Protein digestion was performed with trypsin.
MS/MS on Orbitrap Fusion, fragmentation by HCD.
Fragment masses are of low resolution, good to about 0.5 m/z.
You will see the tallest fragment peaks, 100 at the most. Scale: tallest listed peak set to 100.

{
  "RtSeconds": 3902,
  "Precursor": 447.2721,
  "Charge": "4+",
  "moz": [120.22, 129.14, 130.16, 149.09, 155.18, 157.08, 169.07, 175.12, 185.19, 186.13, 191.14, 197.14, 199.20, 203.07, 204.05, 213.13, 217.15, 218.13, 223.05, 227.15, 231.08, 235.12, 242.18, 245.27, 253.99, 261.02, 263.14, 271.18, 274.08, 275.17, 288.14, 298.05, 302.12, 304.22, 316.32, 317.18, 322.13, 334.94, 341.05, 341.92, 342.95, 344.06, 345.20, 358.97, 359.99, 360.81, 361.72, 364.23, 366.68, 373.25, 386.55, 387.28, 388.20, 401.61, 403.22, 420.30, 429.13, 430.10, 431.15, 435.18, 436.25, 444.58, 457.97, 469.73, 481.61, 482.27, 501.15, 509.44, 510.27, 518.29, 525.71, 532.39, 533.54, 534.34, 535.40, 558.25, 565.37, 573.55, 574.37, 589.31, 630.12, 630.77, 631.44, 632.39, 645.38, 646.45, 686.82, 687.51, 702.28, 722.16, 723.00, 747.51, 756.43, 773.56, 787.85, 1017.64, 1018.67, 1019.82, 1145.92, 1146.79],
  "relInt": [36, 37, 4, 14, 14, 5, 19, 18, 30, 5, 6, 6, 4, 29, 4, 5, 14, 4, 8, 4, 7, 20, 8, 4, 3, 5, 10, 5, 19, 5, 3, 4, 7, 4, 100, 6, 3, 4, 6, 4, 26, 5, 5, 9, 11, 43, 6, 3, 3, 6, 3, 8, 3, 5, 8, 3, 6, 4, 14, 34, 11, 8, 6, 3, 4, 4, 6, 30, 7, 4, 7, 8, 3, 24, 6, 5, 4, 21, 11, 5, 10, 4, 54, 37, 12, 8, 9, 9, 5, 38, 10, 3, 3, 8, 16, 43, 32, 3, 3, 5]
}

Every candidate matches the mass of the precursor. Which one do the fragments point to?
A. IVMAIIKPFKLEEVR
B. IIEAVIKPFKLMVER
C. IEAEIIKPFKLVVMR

Candidate A.

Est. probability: 0.99
Fragment assignments: 316.32 -> a3, 1017.64 -> y8, 722.16 -> y12++, 120.22 -> Imm-F, 1018.67 -> y8 isotope, 185.19 -> a2, 509.44 -> y8++, 573.55 -> y9++, 274.08 -> y2, 175.12 -> y1, 787.85 -> y13++, 645.38 -> y5, 630.12 -> y10++, 686.82 -> y11++, 773.56 -> y6, 532.39 -> y4, 403.22 -> y3, 213.13 -> b2, 533.54 -> y4 isotope